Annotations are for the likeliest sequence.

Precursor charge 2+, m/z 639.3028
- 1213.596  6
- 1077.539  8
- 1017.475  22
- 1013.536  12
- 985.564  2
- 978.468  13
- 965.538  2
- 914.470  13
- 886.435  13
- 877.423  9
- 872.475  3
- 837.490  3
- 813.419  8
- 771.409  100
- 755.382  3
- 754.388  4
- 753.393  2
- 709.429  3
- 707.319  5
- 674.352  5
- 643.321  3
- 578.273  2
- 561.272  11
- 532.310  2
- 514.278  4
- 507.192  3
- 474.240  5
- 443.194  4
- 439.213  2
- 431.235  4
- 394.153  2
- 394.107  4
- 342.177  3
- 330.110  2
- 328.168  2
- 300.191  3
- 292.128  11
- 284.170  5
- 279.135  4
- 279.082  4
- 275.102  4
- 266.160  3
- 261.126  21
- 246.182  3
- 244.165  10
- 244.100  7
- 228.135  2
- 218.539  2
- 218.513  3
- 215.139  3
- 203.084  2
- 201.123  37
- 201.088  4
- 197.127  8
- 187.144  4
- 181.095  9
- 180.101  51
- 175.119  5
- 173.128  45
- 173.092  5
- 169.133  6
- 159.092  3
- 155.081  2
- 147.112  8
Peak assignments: y1 = 175.119, y4 = 474.240, y5 = 561.272, y6 = 674.352, y7 = 771.409, y8 = 886.435, y9 = 1017.475, b2 = 261.126, b4 = 507.192, y7-H2O = 753.393, y7-NH3 = 754.388, b2-CH4SO = 197.127, b3-CH4SO = 328.168, b4-CH4SO = 443.194, internal M[Oxidation]MD = 394.107
Best hit: LM[Oxidation]MDPLSGQNR
Confidence in the match: 99%
Molecular formula: C51H88N16O18S2
Mass error: +0.5 ppm
Matched intensity: 37%
Cleavages seen: 7 of 10
Precursor neutral mass: 1276.591 Da

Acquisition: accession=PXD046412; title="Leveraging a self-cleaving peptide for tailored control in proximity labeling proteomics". The specimen is from Homo sapiens. Sample details: material: cells; extract: streptavidin pull-down of biotinylated proteins. Peptides were generated by digestion with trypsin. Instrument = Q Exactive HF. Multiply charged fragments may be listed at their singly charged m/z, since the data were charge-deconvoluted.